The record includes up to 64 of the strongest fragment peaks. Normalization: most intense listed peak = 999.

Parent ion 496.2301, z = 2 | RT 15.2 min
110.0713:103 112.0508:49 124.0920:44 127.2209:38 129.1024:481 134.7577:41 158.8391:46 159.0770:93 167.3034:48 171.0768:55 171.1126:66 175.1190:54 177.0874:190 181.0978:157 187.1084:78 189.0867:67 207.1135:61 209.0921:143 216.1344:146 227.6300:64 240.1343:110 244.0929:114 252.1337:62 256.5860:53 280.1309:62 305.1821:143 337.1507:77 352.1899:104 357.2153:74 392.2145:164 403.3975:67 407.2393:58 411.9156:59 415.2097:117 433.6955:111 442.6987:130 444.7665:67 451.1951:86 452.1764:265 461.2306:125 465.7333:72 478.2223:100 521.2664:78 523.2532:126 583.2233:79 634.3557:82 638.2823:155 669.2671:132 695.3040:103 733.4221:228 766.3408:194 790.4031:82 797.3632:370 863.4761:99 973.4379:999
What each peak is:
177.09 → y2 +SA
305.18 → y3 +K
392.21 → y4 +S
523.25 → y5 +M
638.28 → y6 +D
695.30 → y7 +G
766.34 → y8 +A
159.08 → y2-H2O
209.09 → b2-NH3
280.13 → b3-NH3
337.15 → b4-NH3
451.20 → b5-H2O
452.18 → b5-NH3
583.22 → b6-NH3
669.27 → b7-H2O
797.36 → b8-H2O
442.70 → b9-H2O++
244.09 → int. AGD
Proposed peptide: QPAGDMSKSA (0.99)
Theoretical neutral mass: 990.4440 Da | Error: +1.6 ppm | Backbone bonds with an ion: 7 of 9 | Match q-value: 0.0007 | Precursor neutral mass: 990.446 Da

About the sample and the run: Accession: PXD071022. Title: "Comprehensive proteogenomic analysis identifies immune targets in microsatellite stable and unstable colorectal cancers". The sample derives from Homo sapiens. Sample details: material: primary tumor tissue (colon); clinical group: colorectal adenocarcinoma; extract: HLA class I peptides (W6/32 immunoprecipitation). Protease treatment was omitted before the peptides were measured. The mass spectrometer used for acquisition was Orbitrap Ascend.